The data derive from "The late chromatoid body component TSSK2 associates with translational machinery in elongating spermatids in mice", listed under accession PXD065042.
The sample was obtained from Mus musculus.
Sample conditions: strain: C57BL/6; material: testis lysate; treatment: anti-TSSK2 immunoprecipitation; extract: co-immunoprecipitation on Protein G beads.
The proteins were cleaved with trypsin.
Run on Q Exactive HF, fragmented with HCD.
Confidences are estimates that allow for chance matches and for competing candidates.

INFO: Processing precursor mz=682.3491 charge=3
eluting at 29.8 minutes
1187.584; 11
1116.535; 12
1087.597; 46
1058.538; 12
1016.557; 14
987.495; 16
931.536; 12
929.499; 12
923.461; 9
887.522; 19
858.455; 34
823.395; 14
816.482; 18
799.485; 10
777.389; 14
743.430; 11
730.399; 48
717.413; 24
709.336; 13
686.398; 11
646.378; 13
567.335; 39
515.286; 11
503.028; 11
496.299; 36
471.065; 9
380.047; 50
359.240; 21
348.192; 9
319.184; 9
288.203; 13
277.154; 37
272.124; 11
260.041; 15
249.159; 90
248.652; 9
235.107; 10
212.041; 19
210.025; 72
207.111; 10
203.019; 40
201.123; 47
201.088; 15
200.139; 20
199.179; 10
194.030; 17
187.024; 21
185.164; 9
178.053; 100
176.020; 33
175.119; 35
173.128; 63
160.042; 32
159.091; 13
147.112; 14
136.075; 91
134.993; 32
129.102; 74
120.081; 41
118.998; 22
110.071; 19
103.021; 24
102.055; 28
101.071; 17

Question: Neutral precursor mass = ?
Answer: M = (m/z − 1.00728) × 3 = 2044.025 Da.

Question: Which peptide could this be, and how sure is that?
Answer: SLAKDLTEAEEQYAHALR
How sure: 99%

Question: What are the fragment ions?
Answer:
| m/z | ion |
|---|---|
| 136.075 | immonium Y |
| 173.128 | a2 |
| 730.399 | y6 |
| 201.123 | b2 |
| 567.335 | y5 |
| 496.299 | y4 |
| 175.119 | y1 |
| 858.455 | b8 |
| 102.055 | immonium E |
| 359.240 | y3 |
| 110.071 | immonium H |
| 101.071 | immonium Q |
| 987.495 | y8 |
| 823.395 | y14^2 |
| 709.336 | y12^2 |
| 288.203 | y2 |
| 1116.535 | y9 |
| 929.499 | b9 |
| 1058.538 | b10 |
| 1187.584 | b11 |
| 515.286 | b5 |
| 248.652 | y4^2 |

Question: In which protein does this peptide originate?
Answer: Dynein regulatory complex subunit 2 (Ccdc65, Q8VHI7), residues 104 to 121.

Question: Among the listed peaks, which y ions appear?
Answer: y1, y2, y3, y4, y5, y6, y8, y9, y12 and y14.

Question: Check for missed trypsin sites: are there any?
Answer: Cleavage was missed after K4, for a total of 1.

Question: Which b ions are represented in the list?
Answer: b2, b5, b8, b9, b10 and b11.